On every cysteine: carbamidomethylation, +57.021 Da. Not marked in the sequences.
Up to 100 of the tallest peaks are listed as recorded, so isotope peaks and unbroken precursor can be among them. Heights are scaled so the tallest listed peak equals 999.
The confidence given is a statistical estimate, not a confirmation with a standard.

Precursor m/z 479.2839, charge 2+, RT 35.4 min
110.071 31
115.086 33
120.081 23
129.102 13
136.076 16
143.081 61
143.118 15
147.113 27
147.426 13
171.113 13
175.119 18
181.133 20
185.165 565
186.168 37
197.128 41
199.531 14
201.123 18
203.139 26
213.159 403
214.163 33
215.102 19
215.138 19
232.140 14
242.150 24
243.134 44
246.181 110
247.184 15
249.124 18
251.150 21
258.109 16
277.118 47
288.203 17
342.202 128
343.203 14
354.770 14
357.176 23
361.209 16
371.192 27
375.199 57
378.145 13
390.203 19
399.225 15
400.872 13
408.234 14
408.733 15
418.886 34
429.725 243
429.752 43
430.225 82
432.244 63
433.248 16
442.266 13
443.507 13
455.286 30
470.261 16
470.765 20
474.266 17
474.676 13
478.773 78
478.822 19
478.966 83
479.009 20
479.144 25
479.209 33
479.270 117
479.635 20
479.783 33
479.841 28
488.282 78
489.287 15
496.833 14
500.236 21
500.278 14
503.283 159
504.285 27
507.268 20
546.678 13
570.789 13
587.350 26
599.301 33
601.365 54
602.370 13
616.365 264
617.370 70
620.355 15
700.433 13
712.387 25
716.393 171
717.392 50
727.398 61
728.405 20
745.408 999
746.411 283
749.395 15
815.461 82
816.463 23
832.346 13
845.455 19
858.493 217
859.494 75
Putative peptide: VLELAADVK [0.99]
Modified residues: none | Chemical formula: C43H76N10O14 | Monoisotopic mass: 956.5542 Da | Share of listed intensity explained: 65% | Bonds covered: 8 of 8 | Measured neutral mass: 956.553 Da | Residues whose order the peaks leave open: none
Assignments: 115.086 is int AA-CO, 129.102 is y1-H2O, 143.081 is int AA, 147.113 is y1, 185.165 is a2, 186.168 is a2 M+1, 213.159 is b2, 214.163 is b2 M+1, 215.102 is int DV, 215.138 is int LE-CO, 243.134 is int LE, 246.181 is y2, 247.184 is y2 M+1, 258.109 is int AAD, 342.202 is b3, 343.203 is b3 M+1, 357.176 is int AADV, 361.209 is y3, 371.192 is int LAAD, 429.752 is y8 2+, 432.244 is y4, 433.248 is y4 M+1, 455.286 is b4, 503.283 is y5, 504.285 is y5 M+1, 616.365 is y6, 617.370 is y6 M+1, 712.387 is b7, 727.398 is y7-H2O, 728.405 is y7-H2O M+1, 745.408 is y7, 746.411 is y7 M+1, 858.493 is y8, 859.494 is y8 M+1

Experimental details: Experimental condition: run type: standard. Fragmentation method: HCD. The peptides are synthetic standards.